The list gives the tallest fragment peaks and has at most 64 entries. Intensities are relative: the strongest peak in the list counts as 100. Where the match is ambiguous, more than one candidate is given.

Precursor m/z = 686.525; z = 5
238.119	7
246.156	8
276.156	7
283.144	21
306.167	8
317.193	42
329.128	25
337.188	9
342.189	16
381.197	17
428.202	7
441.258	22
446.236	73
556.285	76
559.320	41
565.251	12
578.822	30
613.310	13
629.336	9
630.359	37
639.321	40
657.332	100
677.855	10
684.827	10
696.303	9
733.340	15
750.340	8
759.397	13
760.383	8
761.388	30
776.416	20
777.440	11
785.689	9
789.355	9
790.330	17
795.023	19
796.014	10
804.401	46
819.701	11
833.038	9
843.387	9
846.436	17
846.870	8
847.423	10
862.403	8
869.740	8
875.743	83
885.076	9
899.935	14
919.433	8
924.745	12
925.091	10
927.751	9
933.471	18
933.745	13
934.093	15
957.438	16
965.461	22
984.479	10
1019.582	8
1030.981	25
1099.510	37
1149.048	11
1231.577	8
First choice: RANVDTFPAC[Carbamidomethyl]VHMMSNEREHLSSEALEAAR, 99%
Modifications: carbamidomethylation on C10
Elemental formula: C141H226N46O48S3
Calculated mass: 3427.5820 Da
Backbone bonds with an ion: 21 of 29
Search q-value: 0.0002
Order taken from the database: R1-N3, S15-H20, A29-R30
Peak assignments: {"657.33": "b6", "875.74": "y23+++", "556.29": "b5", "446.24": "y4", "804.40": "b7", "317.19": "y3", "559.32": "y5", "639.32": "b6-H2O", "1099.51": "y19++", "630.36": "y6", "1030.98": "y18++", "329.13": "internal PAC[Carbamidomethyl]", "965.46": "y17++", "441.26": "b4", "795.02": "b20+++", "933.47": "y9", "846.44": "y8", "342.19": "b3", "957.44": "b25+++", "733.34": "y19+++", "899.94": "y16++", "933.75": "b24+++", "759.40": "y7", "1149.05": "y20++", "819.70": "y21+++", "847.42": "y15-H2O++", "684.83": "b12++", "843.39": "y22+++", "629.34": "a6", "246.16": "y2", "1231.58": "b11", "750.34": "b13++"}

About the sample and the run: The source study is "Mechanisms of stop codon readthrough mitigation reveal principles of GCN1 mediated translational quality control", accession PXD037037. Organisms in this study: Caenorhabditis elegans and Homo sapiens. Digest: trypsin. Instrument: Q Exactive HF (fragmentation by HCD).